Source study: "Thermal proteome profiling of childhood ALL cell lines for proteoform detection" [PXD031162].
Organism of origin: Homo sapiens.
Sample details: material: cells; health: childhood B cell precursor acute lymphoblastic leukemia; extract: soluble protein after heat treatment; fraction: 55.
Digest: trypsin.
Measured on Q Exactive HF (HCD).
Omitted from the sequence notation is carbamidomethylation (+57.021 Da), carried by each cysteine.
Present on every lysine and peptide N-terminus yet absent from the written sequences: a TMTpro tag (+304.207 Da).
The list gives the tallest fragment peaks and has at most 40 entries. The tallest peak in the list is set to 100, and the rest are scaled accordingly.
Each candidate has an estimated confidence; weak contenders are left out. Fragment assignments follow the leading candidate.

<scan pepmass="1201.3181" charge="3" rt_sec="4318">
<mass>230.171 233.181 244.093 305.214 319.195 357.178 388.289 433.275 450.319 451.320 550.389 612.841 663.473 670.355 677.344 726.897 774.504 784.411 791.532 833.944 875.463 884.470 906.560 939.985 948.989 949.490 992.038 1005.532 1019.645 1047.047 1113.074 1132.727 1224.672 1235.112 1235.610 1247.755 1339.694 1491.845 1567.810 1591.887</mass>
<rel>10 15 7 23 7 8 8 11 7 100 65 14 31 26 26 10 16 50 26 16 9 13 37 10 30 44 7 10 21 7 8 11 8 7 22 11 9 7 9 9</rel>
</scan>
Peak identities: 451.320 -> y1 | 550.389 -> y2 | 663.473 -> y3 | 791.532 -> y4 | 906.560 -> y5 | 1019.645 -> y6 | 1132.727 -> y7 | 1247.755 -> y8 | 1591.887 -> y11 | 433.275 -> b1 | 677.344 -> b3 | 1224.672 -> b5 | 612.841 -> b5++ | 1339.694 -> b6 | 670.355 -> b6++ | 726.897 -> b7++ | 1567.810 -> b8 | 784.411 -> b8++ | 833.944 -> b9++ | 884.470 -> b10++ | 948.989 -> b11++ | 1005.532 -> b12++ | 1113.074 -> b14++ | 1235.112 -> b16++ | 774.504 -> y4-NH3 | 875.463 -> b10-H2O++ | 939.985 -> b11-H2O++ | 1047.047 -> b13-H2O++ | 244.093 -> internal NE | 357.178 -> internal LDQ | 305.214 -> whole tag | 949.490 -> b11++ M+1 | 1235.610 -> b16++ M+1
Leading candidate: QEDKDDLDVTELTNEDLLDQLVK isolated at M+1 (very likely, 90%)
Mods: only the fixed ones
Monoisotopic mass: 3599.9240 Da
Explained intensity: 92%
Bonds covered: 19 of 22
From protein: Lamina-associated polypeptide 2, isoform alpha (TMPO, P42166)
Precursor neutral mass: 3600.932 Da (M+1 peak)
Stretches of unproven order: E2-D3, K4-D5, T13-N14